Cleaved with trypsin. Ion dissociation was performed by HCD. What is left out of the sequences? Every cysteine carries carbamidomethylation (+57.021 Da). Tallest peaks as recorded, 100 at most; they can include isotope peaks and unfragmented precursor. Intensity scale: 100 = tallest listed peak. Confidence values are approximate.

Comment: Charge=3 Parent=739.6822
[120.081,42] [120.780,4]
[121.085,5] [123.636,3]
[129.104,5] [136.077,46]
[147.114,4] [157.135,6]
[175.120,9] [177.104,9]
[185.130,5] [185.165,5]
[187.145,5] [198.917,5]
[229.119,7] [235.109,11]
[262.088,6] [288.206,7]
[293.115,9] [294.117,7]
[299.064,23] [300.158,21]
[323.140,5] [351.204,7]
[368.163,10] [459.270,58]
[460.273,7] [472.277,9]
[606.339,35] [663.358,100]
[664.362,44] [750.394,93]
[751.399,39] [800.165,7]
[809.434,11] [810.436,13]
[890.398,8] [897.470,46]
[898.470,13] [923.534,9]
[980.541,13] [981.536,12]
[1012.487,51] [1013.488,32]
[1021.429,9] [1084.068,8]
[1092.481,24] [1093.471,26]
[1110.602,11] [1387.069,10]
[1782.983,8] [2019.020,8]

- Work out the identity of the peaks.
  120.08 (imm(F)), 121.09 (imm(F) 13C), 157.14 (internal AL-CO), 175.12 (y1), 185.13 (internal AL), 229.12 (internal LD), 235.11 (internal SF), 262.09 (b2), 288.21 (y2), 300.16 (internal ALD), 459.27 (y4), 460.27 (y4 13C), 606.34 (y5), 663.36 (y6), 664.36 (y6 13C), 750.39 (y7), 751.40 (y7 13C), 890.40 (b8), 897.47 (y8), 898.47 (y8 13C), 1012.49 (y9), 1013.49 (y9 13C), 1021.43 (b9), 1092.48 (b10)

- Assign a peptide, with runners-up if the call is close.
  NM(ox)GLHSSFMALDFSGFGNLR
Estimated confidence: highly likely